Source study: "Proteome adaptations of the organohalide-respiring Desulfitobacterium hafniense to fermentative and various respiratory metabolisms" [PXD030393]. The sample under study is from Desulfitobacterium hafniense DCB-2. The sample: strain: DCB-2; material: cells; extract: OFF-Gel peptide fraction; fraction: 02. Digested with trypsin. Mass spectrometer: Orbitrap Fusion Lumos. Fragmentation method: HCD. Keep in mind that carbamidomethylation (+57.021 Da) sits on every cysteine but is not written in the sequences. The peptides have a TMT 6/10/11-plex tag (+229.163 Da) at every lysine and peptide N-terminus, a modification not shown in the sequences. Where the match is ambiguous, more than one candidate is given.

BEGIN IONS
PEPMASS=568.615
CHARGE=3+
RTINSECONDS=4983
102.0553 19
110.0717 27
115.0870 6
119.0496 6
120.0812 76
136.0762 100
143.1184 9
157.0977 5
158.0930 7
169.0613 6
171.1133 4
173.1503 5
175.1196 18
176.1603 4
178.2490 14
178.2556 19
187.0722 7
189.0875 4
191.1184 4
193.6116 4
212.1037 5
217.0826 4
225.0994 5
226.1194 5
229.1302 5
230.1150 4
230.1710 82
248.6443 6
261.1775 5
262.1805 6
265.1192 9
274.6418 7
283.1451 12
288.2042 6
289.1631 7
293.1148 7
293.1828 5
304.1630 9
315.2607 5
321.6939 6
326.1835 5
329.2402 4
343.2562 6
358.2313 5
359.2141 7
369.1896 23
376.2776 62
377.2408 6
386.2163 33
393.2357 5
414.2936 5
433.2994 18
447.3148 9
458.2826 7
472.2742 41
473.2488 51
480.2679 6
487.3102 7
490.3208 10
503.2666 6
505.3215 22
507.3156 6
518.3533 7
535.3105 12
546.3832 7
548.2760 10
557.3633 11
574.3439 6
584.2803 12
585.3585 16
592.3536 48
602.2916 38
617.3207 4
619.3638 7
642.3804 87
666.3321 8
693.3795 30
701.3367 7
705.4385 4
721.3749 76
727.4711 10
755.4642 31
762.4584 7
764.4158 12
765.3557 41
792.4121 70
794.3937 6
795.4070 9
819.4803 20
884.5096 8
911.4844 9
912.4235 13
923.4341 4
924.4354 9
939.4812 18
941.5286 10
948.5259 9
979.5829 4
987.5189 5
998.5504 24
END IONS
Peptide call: FGTGEAFYESPGGR [99%]
Theoretical neutral mass: 1702.8154 Da | Explained intensity: 48% | Bond coverage: 10 of 13 | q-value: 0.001 | From protein: Helicase (Dhaf_1963, B8FR88) | Organism: Desulfitobacterium hafniense | Residues the ladder does not order: G2-T3, G4-E5
Peak identities: 102.0553 imm(E), 120.0812 imm(F), 136.0762 imm(Y), 158.0930 y1-NH3, 175.1196 y1, 193.6116 y4++, 212.1037 int(PGG), 230.1710 whole tag, 289.1631 y3, 369.1896 y4-NH3, 377.2408 b1, 386.2163 y4, 473.2488 y5, 507.3156 a3, 535.3105 b3, 584.2803 y6-H2O, 602.2916 y6, 693.3795 a5, 721.3749 b5, 764.4158 a6, 765.3557 y7, 792.4121 b6, 911.4844 a7, 912.4235 y8, 939.4812 b7